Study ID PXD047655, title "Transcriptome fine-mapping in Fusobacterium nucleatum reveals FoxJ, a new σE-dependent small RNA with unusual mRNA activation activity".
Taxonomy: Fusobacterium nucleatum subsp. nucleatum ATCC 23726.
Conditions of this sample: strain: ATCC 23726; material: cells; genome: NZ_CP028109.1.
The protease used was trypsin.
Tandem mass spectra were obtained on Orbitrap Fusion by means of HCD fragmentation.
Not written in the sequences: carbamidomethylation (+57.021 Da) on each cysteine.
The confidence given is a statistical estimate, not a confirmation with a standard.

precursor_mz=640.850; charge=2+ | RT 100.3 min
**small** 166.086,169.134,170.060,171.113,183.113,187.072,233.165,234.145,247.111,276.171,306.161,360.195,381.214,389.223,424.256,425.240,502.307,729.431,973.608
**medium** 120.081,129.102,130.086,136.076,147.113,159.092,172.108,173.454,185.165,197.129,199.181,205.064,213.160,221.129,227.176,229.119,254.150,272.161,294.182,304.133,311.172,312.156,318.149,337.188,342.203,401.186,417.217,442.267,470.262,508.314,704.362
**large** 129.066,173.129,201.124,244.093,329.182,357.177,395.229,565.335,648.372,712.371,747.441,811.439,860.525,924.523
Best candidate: GADILVM[Oxidation]GLTFK
Reliability: 0.99
Competing matches: none found
Elemental formula: C58H97N13O17S
Intensity explained: 81%
Bonds covered: 10 of 11
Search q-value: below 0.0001
Species: Fusobacterium nucleatum
Precursor neutral mass: 1279.685 Da
Fragment assignments: 120.081 = imm(F) | 129.066 = b(2) | 129.102 = y(1)-H2O | 130.086 = y(1)-NH3 | 147.113 = y(1) | 171.113 = internal-GL | 185.165 = internal-LV-CO | 187.072 = internal-AD | 199.181 = internal-IL-CO | 201.124 = internal-DI-CO | 205.064 = internal-M[Oxidation]G | 213.160 = internal-LV | 227.176 = internal-IL | 229.119 = internal-DI | 244.093 = b(3) | 247.111 = internal-VM[Oxidation] | 254.150 = internal-GLT-H2O | 272.161 = internal-GLT | 276.171 = y(2)-H2O | 294.182 = y(2) | 304.133 = internal-VM[Oxidation]G | 318.149 = internal-M[Oxidation]GL | 329.182 = a(4) | 342.203 = internal-DIL | 357.177 = b(4) | 360.195 = internal-LVM[Oxidation] | 395.229 = y(3) | 417.217 = internal-LVM[Oxidation]G | 442.267 = a(5) | 470.262 = b(5) | 508.314 = y(4) | 565.335 = y(5) | 648.372 = y(6)-CH4SO | 712.371 = y(6) | 747.441 = y(7)-CH4SO | 811.439 = y(7) | 860.525 = y(8)-CH4SO | 924.523 = y(8) | 973.608 = y(9)-CH4SO